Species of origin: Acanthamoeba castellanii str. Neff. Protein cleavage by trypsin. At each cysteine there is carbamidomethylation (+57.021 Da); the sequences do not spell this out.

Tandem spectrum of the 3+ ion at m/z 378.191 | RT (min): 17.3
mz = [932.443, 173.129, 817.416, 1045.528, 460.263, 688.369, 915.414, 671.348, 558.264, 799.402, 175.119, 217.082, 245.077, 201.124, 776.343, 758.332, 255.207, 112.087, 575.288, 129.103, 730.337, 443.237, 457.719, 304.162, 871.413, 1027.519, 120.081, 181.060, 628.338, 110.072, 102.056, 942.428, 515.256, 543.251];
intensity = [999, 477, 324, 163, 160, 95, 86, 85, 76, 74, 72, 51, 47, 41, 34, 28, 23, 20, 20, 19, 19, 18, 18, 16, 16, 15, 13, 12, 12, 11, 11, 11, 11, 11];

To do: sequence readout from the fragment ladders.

The 3+ precursor at m/z 378.191 corresponds to a neutral mass of 1131.551 Da.

Reading from the C-terminal end, the y series starts at water plus a proton (19.018):
y1 175.119: +156.101 = R
y2 304.162: +129.043 = E
y3 460.263: +156.101 = R
y4 575.288: +115.025 = D
y5 688.369: +113.081 = L/I
y6 817.416: +129.047 = E
y7 932.443: +115.027 = D
y8 1045.528: +113.085 = L/I
Step from the final y ion to the whole peptide (MH+): 87.03 = S

Matched to SLDELDRER, 1131.552 Da calc. Caveat: nothing in these steps tells L from I.

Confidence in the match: 0.99
Fragment ions: 175.119 is y1, 304.162 is y2, 460.263 is y3, 575.288 is y4, 688.369 is y5, 817.416 is y6, 932.443 is y7, 1045.528 is y8, 201.124 is b2, 443.237 is y3-17, 558.264 is y4-17, 671.348 is y5-17, 799.402 is y6-18, 915.414 is y7-17, 457.719 is y7-18^2, 1027.519 is y8-18, 173.129 is a2, 217.082 is int DE-28, 245.077 is int DE, 102.056 is imm(E), 112.087 is imm(R-17)